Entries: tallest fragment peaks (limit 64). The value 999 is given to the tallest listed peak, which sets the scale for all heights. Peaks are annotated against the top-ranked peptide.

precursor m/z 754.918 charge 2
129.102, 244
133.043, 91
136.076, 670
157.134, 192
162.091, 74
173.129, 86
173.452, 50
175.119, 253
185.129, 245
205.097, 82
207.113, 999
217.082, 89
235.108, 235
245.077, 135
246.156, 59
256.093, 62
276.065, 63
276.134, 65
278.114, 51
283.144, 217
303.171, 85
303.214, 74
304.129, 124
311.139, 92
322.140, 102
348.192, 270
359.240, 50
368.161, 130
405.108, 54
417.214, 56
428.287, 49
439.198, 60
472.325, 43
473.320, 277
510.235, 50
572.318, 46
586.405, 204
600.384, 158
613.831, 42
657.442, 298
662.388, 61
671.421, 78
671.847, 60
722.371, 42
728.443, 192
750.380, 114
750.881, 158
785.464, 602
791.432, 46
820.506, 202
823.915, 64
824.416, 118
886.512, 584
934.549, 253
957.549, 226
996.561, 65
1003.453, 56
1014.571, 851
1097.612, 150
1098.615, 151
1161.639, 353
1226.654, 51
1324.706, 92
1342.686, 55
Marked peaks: 175.119 y1; 246.156 y2; 359.240 y3; 472.325 y4; 600.384 y6; 671.421 y7; 728.443 y8; 785.464 y9; 886.512 y10; 957.549 y11; 1014.571 y12; 1161.639 y13; 1324.706 y14; 185.129 b2; 348.192 b3; 996.561 y12-H2O; 572.318 y13-H2O²⁺; 157.134 a2; 205.097 internal FG; 276.134 internal FGA; 283.144 internal YF-CO; 311.139 internal YF; 368.161 internal YFG; 439.198 internal YFGA; 136.076 imm(Y)
Candidates, best first:
- AIYFGATGGAGALLAR [99%]
Molecular formula: C69H109N19O19; Calculated monoisotopic mass: 1507.8147 Da; Matched intensity: 52%; Bond coverage: 13 of 15; Residues whose order the peaks leave open: A1-I2, G11-A12
Probably mixed in: SFSIKVEGNC(+57.02)DEFGTDEYNYALGLKR (4+), giving 235.108 b2; 303.214 y2; 322.140 b3; 473.320 y4; 586.405 y5; 657.442 y6; 662.388 b6; 791.432 b7; 820.506 y7; 934.549 y8; 1097.612 y9; 1226.654 y10

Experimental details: The study covers Sulfurospirillum multivorans and Sulfurospirillum cavolei NBRC 109482. Recorded for this sample: material: cells; extract: crude extract, short SDS gel cleanup. The enzyme used for digestion was trypsin. Fragment spectra were generated by HCD and measured on Orbitrap Fusion.